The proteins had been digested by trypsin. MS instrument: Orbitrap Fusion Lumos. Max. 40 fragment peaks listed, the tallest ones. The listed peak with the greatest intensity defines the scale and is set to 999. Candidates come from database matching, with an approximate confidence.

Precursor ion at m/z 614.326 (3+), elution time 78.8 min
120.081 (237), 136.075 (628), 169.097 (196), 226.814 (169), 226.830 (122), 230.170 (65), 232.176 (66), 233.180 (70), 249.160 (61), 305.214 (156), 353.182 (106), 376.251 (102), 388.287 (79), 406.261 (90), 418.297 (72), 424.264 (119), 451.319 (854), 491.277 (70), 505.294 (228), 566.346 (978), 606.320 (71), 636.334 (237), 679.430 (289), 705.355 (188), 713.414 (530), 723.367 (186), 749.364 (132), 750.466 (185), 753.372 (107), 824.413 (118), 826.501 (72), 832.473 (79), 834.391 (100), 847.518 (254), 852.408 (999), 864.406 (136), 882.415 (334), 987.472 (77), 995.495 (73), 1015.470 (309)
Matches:
#1 [TMTpro]-AEMSEYLFDK[TMTpro] 0.99
PTMs: a TMTpro tag on the N-terminus and a TMTpro tag on K10 | Elemental formula: C71[13C]14H131N13[15N]4O25S | Cleavages seen: 9 of 9 | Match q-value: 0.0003 | Neutral mass: 1839.956 Da
Peak labels:
120.081 237 immonium F
136.075 628 immonium Y
169.097 196 ?
226.814 169 ?
226.830 122 ?
230.170 65 ?
232.176 66 ?
233.180 70 ?
249.160 61 ?
305.214 156 tag ion
353.182 106 ?
376.251 102 b1
388.287 79 ?
406.261 90 ?
418.297 72 ?
424.264 119 ?
451.319 854 y1
491.277 70 ?
505.294 228 b2
566.346 978 y2
606.320 71 ?
636.334 237 b3
679.430 289 ?
705.355 188 b4-H2O
713.414 530 y3
723.367 186 b4
749.364 132 ?
750.466 185 ?
753.372 107 ?
824.413 118 a5
826.501 72 y4
832.473 79 ?
834.391 100 b5-H2O
847.518 254 ?
852.408 999 b5
864.406 136 ?
882.415 334 ?
987.472 77 a6
995.495 73 ?
1015.470 309 b6